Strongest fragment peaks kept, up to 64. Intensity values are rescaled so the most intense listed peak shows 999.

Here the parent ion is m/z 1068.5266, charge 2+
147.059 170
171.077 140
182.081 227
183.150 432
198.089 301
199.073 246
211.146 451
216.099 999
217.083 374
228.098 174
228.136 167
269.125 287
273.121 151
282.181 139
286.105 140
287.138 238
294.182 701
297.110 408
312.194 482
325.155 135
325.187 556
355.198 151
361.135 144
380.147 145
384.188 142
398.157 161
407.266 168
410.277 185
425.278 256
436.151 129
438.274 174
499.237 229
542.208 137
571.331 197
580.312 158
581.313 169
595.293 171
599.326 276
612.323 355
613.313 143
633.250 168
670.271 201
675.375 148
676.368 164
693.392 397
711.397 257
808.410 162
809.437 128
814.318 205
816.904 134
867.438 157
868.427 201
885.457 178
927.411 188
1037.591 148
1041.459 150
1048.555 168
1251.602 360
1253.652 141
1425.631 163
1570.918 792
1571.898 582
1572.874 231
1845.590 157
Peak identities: 182.08: y1; 297.11: y2; 398.16: y3; 542.21: y5; 670.27: y6; 814.32: y8; 927.41: y9; 1041.46: y10; 1251.60: y12; 1425.63: y13; 216.10: b2; 287.14: b3; 384.19: b4; 711.40: b7; 885.46: b8; 380.15: y3-H2O; 198.09: b2-H2O; 199.07: b2-NH3; 269.13: b3-H2O; 580.31: b6-H2O; 693.39: b7-H2O; 867.44: b8-H2O; 868.43: b8-NH3; 273.12: internal GSQ; 282.18: internal APL; 294.18: internal PLT-H2O; 312.19: internal PLT; 325.19: internal PLN; 361.14: internal GSTD; 425.28: internal PLTL; 438.27: internal PLNI; 499.24: internal C[Propionamide]PLN; 599.33: internal PLTLC[Propionamide]
Ranked matches:
1) NTAPLTLC[Propionamide]PLNIGSQGSTDY - 0.99
Modified residues: propionamide on C8
Calculated monoisotopic mass: 2135.0205 Da
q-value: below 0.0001
Species: Homo sapiens
Neutral mass: 2135.039 Da
Stretches of unproven order: N1-T2, L5-L7, P9-L10, G13-S14, G16-S17

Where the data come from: The biological source of the sample is Homo sapiens. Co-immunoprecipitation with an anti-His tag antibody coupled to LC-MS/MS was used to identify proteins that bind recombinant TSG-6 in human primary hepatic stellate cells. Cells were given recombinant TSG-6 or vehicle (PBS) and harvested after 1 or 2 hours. Digest: trypsin. Tandem mass spectra were obtained on Orbitrap Fusion by means of HCD fragmentation.